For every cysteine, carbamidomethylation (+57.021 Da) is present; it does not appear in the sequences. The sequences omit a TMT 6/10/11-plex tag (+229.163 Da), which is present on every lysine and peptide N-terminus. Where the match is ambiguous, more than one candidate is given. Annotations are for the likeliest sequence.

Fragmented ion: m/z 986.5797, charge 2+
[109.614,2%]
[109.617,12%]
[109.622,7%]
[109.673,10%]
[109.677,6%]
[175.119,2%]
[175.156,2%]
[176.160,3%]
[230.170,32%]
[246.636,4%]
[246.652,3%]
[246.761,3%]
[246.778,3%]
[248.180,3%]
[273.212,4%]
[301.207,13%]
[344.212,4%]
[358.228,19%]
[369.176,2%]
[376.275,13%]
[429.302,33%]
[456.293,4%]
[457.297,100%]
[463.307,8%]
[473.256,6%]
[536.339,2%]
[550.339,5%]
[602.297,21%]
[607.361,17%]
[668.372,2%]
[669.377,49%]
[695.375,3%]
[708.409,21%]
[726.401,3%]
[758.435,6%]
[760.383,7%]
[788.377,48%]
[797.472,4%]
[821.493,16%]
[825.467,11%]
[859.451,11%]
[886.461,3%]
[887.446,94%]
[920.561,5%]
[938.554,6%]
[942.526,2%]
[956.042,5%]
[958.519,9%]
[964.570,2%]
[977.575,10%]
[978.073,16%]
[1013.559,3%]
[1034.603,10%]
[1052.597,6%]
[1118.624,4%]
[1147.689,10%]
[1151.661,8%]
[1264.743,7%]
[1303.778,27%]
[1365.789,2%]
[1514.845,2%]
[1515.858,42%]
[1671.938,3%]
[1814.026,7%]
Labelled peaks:
- 376.275: y1 +K
- 463.307: y2 +S
- 550.339: y3 +S
- 607.361: y4 +G
- 708.409: y5 +T
- 821.493: y6 +I
- 920.561: y7 +V
- 1034.603: y8 +N
- 1147.689: y9 +I
- 1303.778: y11 +GV
- 1515.858: y13 +PD
- 758.435: y13^2
- 1671.938: y15 +GV
- 301.207: b1 +A
- 358.228: b2 +G
- 457.297: b3 +V
- 669.377: b5 +PD
- 726.401: b6 +G
- 825.467: b7 +V
- 938.554: b8 +I
- 1052.597: b9 +N
- 1151.661: b10 +V
- 1264.743: b11 +I
- 1365.789: b12 +T
- 536.339: b4-18
- 273.212: a1
- 429.302: a3
- 797.472: a7
- 977.575: prec-18^2
- 978.073: prec-17^2
- 369.176: internal-GVPD
- 230.170: intact tag
Assignment: AGVPDGVINVITGSSK
Certainty: 99%
Runners-up: none close
Elemental formula: C81[13C]8H152N20[15N]2O27
Precursor error: +2.1 ppm
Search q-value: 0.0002

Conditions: Origin (species): Oceanidesulfovibrio marinus. Conditions of this sample: run type: fraction series; strain: CS1; material: cells. Enzyme: trypsin. The instrument in this experiment was Q Exactive Plus; ions were fragmented by HCD.